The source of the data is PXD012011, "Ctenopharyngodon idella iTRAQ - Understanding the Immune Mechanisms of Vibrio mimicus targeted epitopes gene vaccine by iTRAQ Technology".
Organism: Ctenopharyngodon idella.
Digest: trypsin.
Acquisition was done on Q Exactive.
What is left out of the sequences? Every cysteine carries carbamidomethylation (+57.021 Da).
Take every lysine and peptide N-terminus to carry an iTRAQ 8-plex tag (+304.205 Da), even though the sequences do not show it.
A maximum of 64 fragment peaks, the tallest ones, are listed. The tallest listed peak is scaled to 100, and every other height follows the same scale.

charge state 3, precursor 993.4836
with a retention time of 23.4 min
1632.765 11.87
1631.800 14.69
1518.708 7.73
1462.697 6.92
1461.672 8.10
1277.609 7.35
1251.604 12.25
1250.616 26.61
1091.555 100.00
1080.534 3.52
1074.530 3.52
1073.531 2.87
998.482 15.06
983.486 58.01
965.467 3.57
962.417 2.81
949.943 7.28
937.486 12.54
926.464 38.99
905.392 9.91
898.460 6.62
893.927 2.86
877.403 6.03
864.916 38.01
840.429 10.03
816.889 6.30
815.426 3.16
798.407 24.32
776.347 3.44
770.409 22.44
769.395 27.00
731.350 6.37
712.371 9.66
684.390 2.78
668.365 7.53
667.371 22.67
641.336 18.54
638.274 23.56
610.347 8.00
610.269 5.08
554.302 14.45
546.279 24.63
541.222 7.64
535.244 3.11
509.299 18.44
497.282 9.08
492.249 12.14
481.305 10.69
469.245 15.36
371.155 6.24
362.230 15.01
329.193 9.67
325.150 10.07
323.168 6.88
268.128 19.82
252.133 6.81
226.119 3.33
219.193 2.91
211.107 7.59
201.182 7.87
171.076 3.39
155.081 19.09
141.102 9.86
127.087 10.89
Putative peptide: GFTGMQGPP[+15.9949]GPP[+15.9949]GPSGEPGPAGASGPAGPR
Confidence: favoured
Peak identities:
| m/z | ion |
|---|---|
| 127.087 | int GP-CO |
| 155.081 | int GP |
| 171.076 | int P[+15.9949]G |
| 211.107 | int PP[+15.9949] |
| 226.119 | int GPA |
| 252.133 | int PGP |
| 268.128 | int GPP[+15.9949] |
| 323.168 | int PGPA |
| 325.150 | int GPP[+15.9949]G |
| 329.193 | y3+ |
| 362.230 | b1+ |
| 371.155 | int PSGE |
| 469.245 | y11++ |
| 481.305 | a2+ |
| 497.282 | y5+ |
| 509.299 | b2+ |
| 541.222 | int P[+15.9949]GPSGE |
| 546.279 | y13++ |
| 554.302 | y6+ |
| 610.347 | b3+ |
| 641.336 | y7+ |
| 667.371 | b4+ |
| 712.371 | y8+ |
| 731.350 | y17++ |
| 769.395 | y9+ |
| 798.407 | b5+ |
| 840.429 | y10+ |
| 864.916 | y20++ |
| 926.464 | b6+ |
| 937.486 | y11+ |
| 949.943 | y22++ |
| 965.467 | b7-H2O+ |
| 983.486 | b7+ |
| 998.482 | y23++ |
| 1073.531 | y13-H2O+ |
| 1074.530 | y13-NH3+ |
| 1080.534 | b8+ |
| 1091.555 | y13+ |
| 1250.616 | b10+ |
| 1277.609 | y15+ |
| 1518.708 | y18+ |
| 1631.800 | y19+ |